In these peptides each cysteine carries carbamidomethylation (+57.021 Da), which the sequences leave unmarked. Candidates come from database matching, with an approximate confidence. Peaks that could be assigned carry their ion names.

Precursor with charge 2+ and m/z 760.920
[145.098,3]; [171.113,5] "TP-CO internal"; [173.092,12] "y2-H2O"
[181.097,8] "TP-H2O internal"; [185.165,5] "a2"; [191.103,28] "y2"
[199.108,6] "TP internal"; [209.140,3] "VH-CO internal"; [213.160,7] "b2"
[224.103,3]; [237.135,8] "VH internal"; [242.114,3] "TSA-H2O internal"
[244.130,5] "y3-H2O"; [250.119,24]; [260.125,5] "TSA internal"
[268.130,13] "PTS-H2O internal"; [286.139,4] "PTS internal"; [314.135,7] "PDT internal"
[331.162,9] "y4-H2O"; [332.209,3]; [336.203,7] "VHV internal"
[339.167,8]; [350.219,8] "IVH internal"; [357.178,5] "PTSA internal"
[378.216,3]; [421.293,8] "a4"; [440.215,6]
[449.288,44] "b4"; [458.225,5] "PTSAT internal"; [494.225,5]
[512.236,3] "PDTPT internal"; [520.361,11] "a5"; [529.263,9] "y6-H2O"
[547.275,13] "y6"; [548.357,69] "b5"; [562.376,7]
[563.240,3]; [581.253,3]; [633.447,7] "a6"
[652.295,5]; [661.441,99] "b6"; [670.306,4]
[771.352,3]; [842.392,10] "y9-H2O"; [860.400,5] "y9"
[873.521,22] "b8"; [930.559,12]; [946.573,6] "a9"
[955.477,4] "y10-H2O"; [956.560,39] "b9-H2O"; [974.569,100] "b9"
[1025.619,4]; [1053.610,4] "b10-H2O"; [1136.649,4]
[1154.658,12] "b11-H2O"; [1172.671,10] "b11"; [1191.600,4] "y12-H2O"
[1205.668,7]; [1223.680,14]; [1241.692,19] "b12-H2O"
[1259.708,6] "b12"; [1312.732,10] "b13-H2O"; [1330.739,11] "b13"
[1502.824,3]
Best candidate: VIVHVLPDTPTSATA - 0.98
Chemical formula: C68H113N17O22 | Matched intensity: 84% | Bond coverage: 9 of 14

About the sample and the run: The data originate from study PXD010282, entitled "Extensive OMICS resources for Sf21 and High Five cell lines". Organisms in this study: Spodoptera frugiperda and Trichoplusia ni. The sample: strain: High Five; material: cells; extract: tryptic peptides, high pH reversed-phase prefractionated; method: MaxQuant Andromeda peak list, HCD FTMS. Peptides were generated by digestion with trypsin. Where isotope peaks gave a fragment's charge, it was converted to its singly charged m/z.